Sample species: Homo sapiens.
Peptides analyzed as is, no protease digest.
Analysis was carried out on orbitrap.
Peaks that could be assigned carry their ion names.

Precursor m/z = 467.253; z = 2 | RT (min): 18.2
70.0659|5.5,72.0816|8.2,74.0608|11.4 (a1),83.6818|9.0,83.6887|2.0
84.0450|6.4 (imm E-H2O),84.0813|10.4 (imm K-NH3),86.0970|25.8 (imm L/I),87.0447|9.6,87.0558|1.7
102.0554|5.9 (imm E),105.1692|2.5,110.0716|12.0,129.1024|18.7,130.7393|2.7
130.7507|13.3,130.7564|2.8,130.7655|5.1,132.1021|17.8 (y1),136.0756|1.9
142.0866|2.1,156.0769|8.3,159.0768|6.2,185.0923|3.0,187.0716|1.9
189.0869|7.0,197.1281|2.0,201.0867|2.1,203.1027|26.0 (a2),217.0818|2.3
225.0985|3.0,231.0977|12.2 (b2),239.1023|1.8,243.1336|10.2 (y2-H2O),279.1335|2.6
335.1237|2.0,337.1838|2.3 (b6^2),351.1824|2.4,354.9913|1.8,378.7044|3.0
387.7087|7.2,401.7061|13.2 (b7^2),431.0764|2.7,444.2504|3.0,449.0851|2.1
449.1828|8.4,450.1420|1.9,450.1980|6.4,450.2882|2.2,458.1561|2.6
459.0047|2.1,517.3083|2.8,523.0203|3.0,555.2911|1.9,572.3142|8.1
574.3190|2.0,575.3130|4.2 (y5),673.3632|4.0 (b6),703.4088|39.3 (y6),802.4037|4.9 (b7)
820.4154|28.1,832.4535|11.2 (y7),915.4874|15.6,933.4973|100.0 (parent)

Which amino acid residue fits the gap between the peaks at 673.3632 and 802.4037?
The match is glutamate (E): gap 129.0405, residue mass 129.0426.

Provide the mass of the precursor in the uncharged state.
932.491 Da, calculated as (m/z − 1.00728) × 2.

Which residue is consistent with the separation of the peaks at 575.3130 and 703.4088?
A residue mass of 128.0950, that of lysine (K), matches the observed gap of 128.0958.

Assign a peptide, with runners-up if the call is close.
  TEKRSAEL | very high

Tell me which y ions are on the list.
y1, y5, y6 and y7.

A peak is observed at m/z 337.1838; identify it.
At m/z 337.1838: b6^2, corresponding to the first 6 residues (TEKRSA), charge 2+.

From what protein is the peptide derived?
KH domain-containing RNA-binding protein QKI (QKI, Q96PU8), residues 65 to 72.

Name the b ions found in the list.
b2, b6 and b7.